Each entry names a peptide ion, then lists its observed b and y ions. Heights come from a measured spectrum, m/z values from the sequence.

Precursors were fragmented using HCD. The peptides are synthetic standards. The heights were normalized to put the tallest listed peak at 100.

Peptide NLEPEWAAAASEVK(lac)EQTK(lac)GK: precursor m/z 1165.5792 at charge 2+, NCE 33
mz=147.113 int=35 <y1>, mz=228.134 int=100 <b2>, mz=357.177 int=81 <b3>, mz=404.250 int=55 <y3>, mz=639.333 int=50 <y10^2+>,
mz=762.399 int=70 <y6>, mz=962.515 int=53 <y7>, mz=1061.584 int=52 <y8>, mz=1277.658 int=67 <y10>, mz=1348.695 int=88 <y11>,
mz=1419.733 int=70 <y12>, mz=1490.770 int=65 <y13>, mz=1561.807 int=54 <y14>

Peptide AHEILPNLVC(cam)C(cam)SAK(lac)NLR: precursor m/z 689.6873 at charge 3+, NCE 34
mz=175.119 int=31 <y1>, mz=209.103 int=21 <b2>, mz=226.119 int=3 <b4^2+>, mz=288.203 int=11 <y2>, mz=301.685 int=1 <y4^2+>,
mz=331.187 int=9 <b6^2+>, mz=337.203 int=2 <y5^2+>, mz=338.146 int=31 <b3>, mz=388.208 int=9 <b7^2+>, mz=402.246 int=19 <y3>,
mz=444.751 int=12 <b8^2+>, mz=451.230 int=53 <b4>, mz=494.285 int=1 <b9^2+>, mz=564.314 int=100 <b5>, mz=602.362 int=24 <y4>,
mz=661.367 int=4 <b6>, mz=673.399 int=23 <y5>, mz=760.431 int=56 <y6>, mz=775.410 int=93 <b7>, mz=888.494 int=47 <b8>,
mz=987.562 int=10 <b9>, mz=1406.688 int=3 <y11>

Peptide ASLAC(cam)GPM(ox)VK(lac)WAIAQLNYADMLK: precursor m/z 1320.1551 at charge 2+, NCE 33
mz=147.113 int=49 <y1>, mz=343.198 int=30 <b4>, mz=391.237 int=28 <y3>, mz=506.264 int=33 <y4>, mz=577.301 int=53 <y5>,
mz=740.365 int=58 <y6>, mz=854.408 int=61 <y7>, mz=967.492 int=56 <y8>, mz=1095.550 int=58 <y9>, mz=1166.587 int=100 <y10>,
mz=1279.672 int=57 <y11>, mz=1350.709 int=90 <y12>, mz=1536.788 int=82 <y13>, mz=1736.904 int=60 <y14>

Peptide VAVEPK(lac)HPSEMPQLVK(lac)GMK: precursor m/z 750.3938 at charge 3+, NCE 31
mz=147.113 int=37 <y1>, mz=171.113 int=100 <b2>, mz=270.181 int=30 <b3>, mz=278.153 int=2 <y2>, mz=335.175 int=19 <y3>,
mz=399.224 int=9 <b4>, mz=417.229 int=7 <b7^2+>, mz=486.781 int=19 <y8^2+>, mz=496.277 int=2 <b5>, mz=509.272 int=2 <b9^2+>,
mz=535.291 int=26 <y4>, mz=634.359 int=7 <y5>, mz=660.339 int=4 <y11^2+>, mz=696.393 int=1 <b6>, mz=708.865 int=2 <y12^2+>,
mz=747.443 int=7 <y6>, mz=751.869 int=93 <b13^2+>, mz=777.394 int=15 <y13^2+>, mz=808.411 int=1 <b14^2+>, mz=833.452 int=3 <b7>,
mz=877.452 int=1 <y14^2+>, mz=925.979 int=14 <y15^2+>, mz=930.504 int=6 <b8>, mz=958.003 int=3 <b16^2+>, mz=972.555 int=16 <y8>,
mz=990.500 int=1 <y16^2+>, mz=1075.553 int=2 <y18^2+>, mz=1103.595 int=4 <y9>, mz=1146.579 int=1 <b10>, mz=1232.638 int=2 <y10>,
mz=1277.620 int=3 <b11>, mz=1319.670 int=3 <y11>, mz=1416.723 int=13 <y12>, mz=1615.815 int=2 <b14>

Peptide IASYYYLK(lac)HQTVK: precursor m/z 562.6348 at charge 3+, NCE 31
mz=147.113 int=99 <y1>, mz=185.128 int=100 <b2>, mz=246.181 int=3 <y2>, mz=272.160 int=18 <b3>, mz=347.229 int=27 <y3>,
mz=435.224 int=9 <b4>, mz=463.277 int=17 <y7^2+>, mz=475.287 int=36 <y4>, mz=544.809 int=15 <y8^2+>, mz=598.287 int=3 <b5>,
mz=612.346 int=71 <y5>, mz=626.340 int=64 <y9^2+>, mz=670.338 int=13 <b10^2+>, mz=707.872 int=9 <y10^2+>, mz=751.388 int=50 <y11^2+>,
mz=786.906 int=98 <y12^2+>, mz=812.462 int=43 <y6>, mz=874.435 int=3 <b7>, mz=925.547 int=33 <y7>, mz=1088.610 int=62 <y8>,
mz=1251.673 int=28 <y9>, mz=1339.668 int=3 <b10>, mz=1414.737 int=3 <y10>

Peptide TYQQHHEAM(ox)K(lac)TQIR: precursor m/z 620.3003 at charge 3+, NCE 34
mz=175.119 int=41 <y1>, mz=265.118 int=55 <b2>, mz=517.309 int=90 <y4>, mz=669.833 int=57 <y10^2+>, mz=717.425 int=100 <y5>,
mz=797.891 int=44 <y12^2+>, mz=879.423 int=34 <y13^2+>, mz=935.498 int=44 <y7>, mz=1064.541 int=57 <y8>

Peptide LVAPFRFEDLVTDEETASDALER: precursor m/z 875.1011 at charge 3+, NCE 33
mz=175.119 int=37 <y1>, mz=213.160 int=40 <b2>, mz=284.197 int=16 <b3>, mz=304.162 int=10 <y2>, mz=417.246 int=10 <y3>,
mz=488.283 int=48 <y4>, mz=538.282 int=7 <b9^2+>, mz=594.824 int=8 <b10^2+>, mz=603.310 int=25 <y5>, mz=690.342 int=81 <y6>,
mz=761.379 int=65 <y7>, mz=862.427 int=100 <y8>, mz=960.530 int=7 <b8>, mz=991.469 int=46 <y9>, mz=1075.557 int=79 <b9>,
mz=1120.512 int=33 <y10>, mz=1170.553 int=19 <y20^2+>, mz=1188.641 int=69 <b10>, mz=1206.072 int=20 <y21^2+>, mz=1235.539 int=36 <y11>,
mz=1287.710 int=58 <b11>, mz=1336.586 int=38 <y12>, mz=1435.655 int=7 <y13>, mz=1503.784 int=8 <b13>

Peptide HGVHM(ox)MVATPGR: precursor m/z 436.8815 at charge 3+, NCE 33
mz=175.119 int=18 <y1>, mz=195.088 int=15 <b2>, mz=216.111 int=36 <b4^2+>, mz=289.629 int=100 <b5^2+>, mz=294.156 int=21 <b3>,
mz=329.193 int=35 <y3>, mz=355.149 int=16 <b6^2+>, mz=430.241 int=20 <y4>, mz=431.215 int=41 <b4>, mz=501.278 int=74 <y5>,
mz=600.346 int=38 <y6>, mz=731.387 int=19 <y7>